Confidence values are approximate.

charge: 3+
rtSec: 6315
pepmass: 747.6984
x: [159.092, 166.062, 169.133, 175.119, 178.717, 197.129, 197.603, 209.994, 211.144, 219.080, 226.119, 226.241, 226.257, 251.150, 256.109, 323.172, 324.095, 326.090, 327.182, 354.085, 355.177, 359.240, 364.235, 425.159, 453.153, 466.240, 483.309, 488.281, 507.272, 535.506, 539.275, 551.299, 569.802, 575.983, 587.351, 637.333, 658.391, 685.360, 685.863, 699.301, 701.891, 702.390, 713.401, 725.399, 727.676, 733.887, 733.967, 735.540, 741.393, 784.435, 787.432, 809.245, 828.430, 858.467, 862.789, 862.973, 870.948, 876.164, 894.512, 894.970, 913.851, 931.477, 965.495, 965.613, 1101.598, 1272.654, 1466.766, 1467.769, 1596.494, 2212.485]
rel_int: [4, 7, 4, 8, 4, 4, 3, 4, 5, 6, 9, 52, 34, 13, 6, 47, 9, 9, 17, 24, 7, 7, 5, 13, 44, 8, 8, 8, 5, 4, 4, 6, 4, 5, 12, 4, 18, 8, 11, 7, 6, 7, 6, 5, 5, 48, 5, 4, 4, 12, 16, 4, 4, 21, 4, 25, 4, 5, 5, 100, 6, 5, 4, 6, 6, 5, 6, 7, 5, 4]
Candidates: {"S(ph)WVPPQPPPVAM(ox)AEAVEAIR": "high"}
Monoisotopic mass: 2240.0701 Da | Share of listed intensity explained: 61% | Bonds covered: 12 of 19 | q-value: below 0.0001 | Organism: Arabidopsis thaliana | Order not shown by the fragments: S1-W2, P4-Q6, P9-M12, A18-I19
Annotation: W immonium 159.09, int(VP-CO) 169.13, y1 175.12, int(VP) 197.13, int(AM(ox)) 219.08, int(PQ) 226.12, b2-H3PO4 256.11, int(PPQ) 323.17, a2 326.09, b2 354.09, b3-H3PO4 355.18, y3 359.24, a3 425.16, b3 453.15, y4 488.28, y5 587.35, y6 658.39, y13++ 685.36, y13++ 13C 685.86, y14-CH4SO++ 701.89, y14-CH4SO++ 13C 702.39, y14++ 733.89, y7 787.43, y8 858.47, y17-CH4SO++ 862.97, y17++ 894.97, y12 1272.65, y14 1466.77, y14 13C 1467.77

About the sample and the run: Taxon: Arabidopsis thaliana. Enzyme: trypsin. Fragment spectra were generated by HCD and measured on Q Exactive.